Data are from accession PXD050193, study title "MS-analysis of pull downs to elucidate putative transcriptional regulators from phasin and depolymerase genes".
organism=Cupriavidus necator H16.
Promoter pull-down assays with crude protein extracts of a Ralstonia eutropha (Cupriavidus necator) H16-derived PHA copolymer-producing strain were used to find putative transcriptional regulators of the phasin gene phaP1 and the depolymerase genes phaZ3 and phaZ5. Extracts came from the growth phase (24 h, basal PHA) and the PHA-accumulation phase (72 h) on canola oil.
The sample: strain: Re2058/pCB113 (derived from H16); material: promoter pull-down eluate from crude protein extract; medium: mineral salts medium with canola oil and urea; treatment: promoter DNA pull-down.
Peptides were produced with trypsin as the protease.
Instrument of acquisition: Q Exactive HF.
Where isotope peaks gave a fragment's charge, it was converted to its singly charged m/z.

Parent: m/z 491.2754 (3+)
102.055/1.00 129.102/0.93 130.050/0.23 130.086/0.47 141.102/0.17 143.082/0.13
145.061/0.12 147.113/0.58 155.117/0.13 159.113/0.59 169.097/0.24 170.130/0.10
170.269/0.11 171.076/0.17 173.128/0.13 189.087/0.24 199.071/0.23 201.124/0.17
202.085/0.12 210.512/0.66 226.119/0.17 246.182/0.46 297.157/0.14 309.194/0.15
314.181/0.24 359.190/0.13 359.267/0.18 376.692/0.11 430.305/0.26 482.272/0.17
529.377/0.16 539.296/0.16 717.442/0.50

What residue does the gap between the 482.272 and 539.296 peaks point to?
Spacing 57.024 -> glycine (G), residue mass 57.021.

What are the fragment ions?
immonium E 102.06
y1-H2O 129.10
y1-NH3 130.09
y1 147.11
b2-NH3 226.12
y2 246.18
b3-NH3 297.16
b3 314.18
y3 359.27
y4 430.31
b5 482.27
y5 529.38
b6 539.30
y7 717.44

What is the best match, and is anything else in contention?
KNAPAGSESTVAIVK
Match confidence: 0.99

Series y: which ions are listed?
y1, y2, y3, y4, y5 and y7.